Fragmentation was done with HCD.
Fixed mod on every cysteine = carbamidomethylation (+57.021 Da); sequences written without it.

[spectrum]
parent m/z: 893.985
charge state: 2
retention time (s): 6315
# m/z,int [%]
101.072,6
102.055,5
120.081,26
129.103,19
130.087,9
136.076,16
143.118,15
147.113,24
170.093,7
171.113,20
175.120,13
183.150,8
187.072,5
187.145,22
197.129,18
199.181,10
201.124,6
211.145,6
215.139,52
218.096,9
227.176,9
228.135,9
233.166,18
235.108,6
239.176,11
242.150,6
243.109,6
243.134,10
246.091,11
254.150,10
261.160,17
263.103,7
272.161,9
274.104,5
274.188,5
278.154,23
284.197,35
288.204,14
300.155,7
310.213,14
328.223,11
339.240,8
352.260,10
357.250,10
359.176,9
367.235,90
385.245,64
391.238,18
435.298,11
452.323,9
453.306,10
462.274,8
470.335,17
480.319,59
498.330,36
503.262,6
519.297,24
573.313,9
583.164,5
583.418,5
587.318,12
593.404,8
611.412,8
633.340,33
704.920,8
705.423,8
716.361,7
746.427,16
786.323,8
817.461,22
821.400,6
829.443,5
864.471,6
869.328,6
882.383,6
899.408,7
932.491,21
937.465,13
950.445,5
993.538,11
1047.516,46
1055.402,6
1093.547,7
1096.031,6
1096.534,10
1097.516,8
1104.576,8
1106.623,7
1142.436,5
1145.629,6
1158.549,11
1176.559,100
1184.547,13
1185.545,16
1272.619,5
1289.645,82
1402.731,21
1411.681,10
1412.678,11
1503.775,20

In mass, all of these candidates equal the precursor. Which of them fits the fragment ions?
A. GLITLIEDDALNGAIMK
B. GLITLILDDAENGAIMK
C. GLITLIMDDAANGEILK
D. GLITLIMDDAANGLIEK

A, peptide GLITLIEDDALNGAIMK. Matching b and y ions: 19 for A, 15 for B, 10 for C and 10 for D.

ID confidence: 0.99
Fragment annotation:
1176.559: y(11)
367.235: b(4)-H2O
1289.645: y(12)
385.245: b(4)
480.319: b(5)-H2O
215.139: int. IT
1047.516: y(10)
498.330: b(5)
284.197: b(3)
633.340: y(6)
519.297: y(5)
147.113: y(1)
278.154: y(2)
817.461: y(8)
187.145: int. IT-CO
1402.731: y(13)
932.491: y(9)
171.113: b(2)
1503.775: y(14)
129.103: y(1)-H2O
197.129: int. IT-H2O
391.238: y(3)
470.335: a(5)
746.427: y(7)
143.118: a(2)
310.213: int. LIT-H2O
1158.549: y(11)-H2O
328.223: int. LIT
199.181: int. LI-CO
357.250: a(4)
243.134: int. IE
130.087: y(1)-NH3
227.176: int. LI
228.135: int. LN
462.274: y(4)
593.404: b(6)-H2O
611.412: b(6)
300.155: int. DAL
242.150: int. GAI
243.109: int. NGA
102.055: Imm-E
187.072: int. DA
1272.619: y(12)-NH3
583.418: a(6)